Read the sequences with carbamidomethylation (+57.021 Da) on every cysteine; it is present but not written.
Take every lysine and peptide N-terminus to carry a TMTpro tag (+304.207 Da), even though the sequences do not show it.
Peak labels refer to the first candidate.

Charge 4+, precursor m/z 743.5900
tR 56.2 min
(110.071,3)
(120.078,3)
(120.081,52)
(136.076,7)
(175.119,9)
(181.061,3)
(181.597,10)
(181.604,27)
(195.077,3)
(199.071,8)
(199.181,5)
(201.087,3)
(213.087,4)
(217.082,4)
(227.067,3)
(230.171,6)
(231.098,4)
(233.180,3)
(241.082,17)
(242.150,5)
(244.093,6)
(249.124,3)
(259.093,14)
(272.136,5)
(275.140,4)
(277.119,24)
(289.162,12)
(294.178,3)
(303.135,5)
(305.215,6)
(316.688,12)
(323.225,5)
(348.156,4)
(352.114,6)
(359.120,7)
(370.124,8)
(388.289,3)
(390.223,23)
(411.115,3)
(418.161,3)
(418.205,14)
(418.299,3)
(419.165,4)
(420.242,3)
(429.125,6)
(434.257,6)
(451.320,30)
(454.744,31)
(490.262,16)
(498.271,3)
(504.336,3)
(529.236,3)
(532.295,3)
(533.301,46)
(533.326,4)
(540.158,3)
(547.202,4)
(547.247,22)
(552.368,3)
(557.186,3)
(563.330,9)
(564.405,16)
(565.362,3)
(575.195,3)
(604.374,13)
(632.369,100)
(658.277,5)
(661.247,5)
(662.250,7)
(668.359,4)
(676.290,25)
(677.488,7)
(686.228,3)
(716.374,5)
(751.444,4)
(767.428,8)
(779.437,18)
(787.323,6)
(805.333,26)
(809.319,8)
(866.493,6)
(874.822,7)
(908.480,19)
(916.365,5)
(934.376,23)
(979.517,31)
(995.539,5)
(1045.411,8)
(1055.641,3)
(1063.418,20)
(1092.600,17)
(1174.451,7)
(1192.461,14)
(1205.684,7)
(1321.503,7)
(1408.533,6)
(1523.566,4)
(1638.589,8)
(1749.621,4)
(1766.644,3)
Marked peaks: {"175.119": "y1 +R", "289.162": "y2 +N", "418.205": "y3 +E", "547.247": "y4 +E", "676.290": "y5 +E", "805.333": "y6 +E", "934.376": "y7 +E", "1063.418": "y8 +E", "1192.461": "y9 +E", "1321.503": "y10 +E", "1408.533": "y11 +S", "1523.566": "y12 +D", "1638.589": "y13 +D", "1766.644": "y14 +Q", "533.301": "b3 +GGN", "632.369": "b4 +V", "779.437": "b5 +F", "908.480": "b6 +E", "979.517": "b7 +A", "1092.600": "b8 +L", "1205.684": "b9 +I", "272.136": "y2-NH3", "529.236": "y4-H2O", "658.277": "y5-H2O", "787.323": "y6-H2O", "916.365": "y7-H2O", "1045.411": "y8-H2O", "1174.451": "y9-H2O", "1749.621": "y14-NH3", "874.822": "y14-H2O++", "604.374": "a4", "751.444": "a5", "199.071": "internal-SE-H2O", "201.087": "internal-EA", "217.082": "internal-SE", "231.098": "internal-EE-CO", "241.082": "internal-EE-H2O", "242.150": "internal-IQ", "244.093": "internal-QD", "249.124": "internal-FE-CO", "259.093": "internal-EE", "277.119": "internal-FE", "348.156": "internal-FEA", "359.120": "internal-QDD", "120.081": "immonium F", "305.215": "tag ion"}
Proposed peptides:
- GGNVFEALIQDDSEEEEEEEENR 0.99
Molecular formula: C116[13C]7H188N30[15N]2O53
Theoretical neutral mass: 2970.3175 Da
Precursor mass error: +4.5 ppm
Share of listed intensity explained: 64%
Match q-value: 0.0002
Protein's organism: Mus musculus
Order not shown by the fragments: G1-N3

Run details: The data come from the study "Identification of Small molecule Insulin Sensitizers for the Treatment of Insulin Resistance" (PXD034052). Sample source (organism): Mus musculus. Sample details: multiplex: pooled TMTpro-16plex channels of mixed experimental conditions. Enzymatic digestion was performed using trypsin. Tandem mass spectra were obtained on Orbitrap Eclipse by means of HCD fragmentation.